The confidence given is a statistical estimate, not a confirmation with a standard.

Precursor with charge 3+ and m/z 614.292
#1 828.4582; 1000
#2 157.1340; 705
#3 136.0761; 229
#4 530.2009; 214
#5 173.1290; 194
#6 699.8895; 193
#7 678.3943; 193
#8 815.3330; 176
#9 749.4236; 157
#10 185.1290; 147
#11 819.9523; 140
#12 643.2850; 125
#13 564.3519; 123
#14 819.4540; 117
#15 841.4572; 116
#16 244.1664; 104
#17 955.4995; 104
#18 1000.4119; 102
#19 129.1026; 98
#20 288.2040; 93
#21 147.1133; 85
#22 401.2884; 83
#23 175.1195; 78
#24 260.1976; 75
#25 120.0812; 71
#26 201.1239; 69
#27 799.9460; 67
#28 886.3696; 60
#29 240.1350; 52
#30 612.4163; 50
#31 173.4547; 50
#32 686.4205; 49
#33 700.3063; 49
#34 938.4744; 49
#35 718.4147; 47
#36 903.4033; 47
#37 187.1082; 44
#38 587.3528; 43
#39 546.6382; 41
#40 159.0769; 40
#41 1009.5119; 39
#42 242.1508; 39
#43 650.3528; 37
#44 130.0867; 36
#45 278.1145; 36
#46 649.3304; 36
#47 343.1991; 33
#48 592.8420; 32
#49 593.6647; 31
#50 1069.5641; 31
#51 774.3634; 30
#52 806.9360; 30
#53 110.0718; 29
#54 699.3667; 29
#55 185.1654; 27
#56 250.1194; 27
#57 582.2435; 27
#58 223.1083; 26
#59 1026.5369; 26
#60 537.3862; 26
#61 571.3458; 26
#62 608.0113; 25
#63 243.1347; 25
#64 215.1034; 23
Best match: HGDYGLGDANYNYILR, firm, 99%
Calculated monoisotopic mass: 1839.8540 Da | Matched intensity: 31% | Backbone bonds with an ion: 11 of 15 | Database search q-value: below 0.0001 | Residues the ladder does not order: H1-G5
Peak assignments: imm. H = 110.0718 | imm. Y = 136.0761 | y(1) = 175.1195 | y(2) = 288.2040 | y(3) = 401.2884 | b(5) = 530.2009 | y(4) = 564.3519 | b(11)^2 = 582.2435 | b(6) = 643.2850 | y(5) = 678.3943 | b(7) = 700.3063 | b(8) = 815.3330 | y(6) = 841.4572 | b(9) = 886.3696 | y(7)-17 = 938.4744 | y(7) = 955.4995 | b(10) = 1000.4119 | y(8)-17 = 1009.5119 | y(8) = 1026.5369
Likely interfering peptide: AIGTVVDRDNLVNNVLK (3+, m/z 614.01): y(1) = 147.1133 | b(2) = 185.1290 | b(3) = 242.1508 | y(2) = 260.1976 | b(4) = 343.1991 | y(5) = 587.3528 | y(6) = 686.4205

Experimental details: The sample: organism: mouse cecal microbiota; treatment: 100% U-13C glucose labelling; medium: deoxygenated M9 medium with 0.3 g/L sodium thioglycolate; setting: anaerobic incubation. Cleavage enzyme: trypsin. Acquisition details: instrument Orbitrap Fusion Lumos, fragmentation HCD.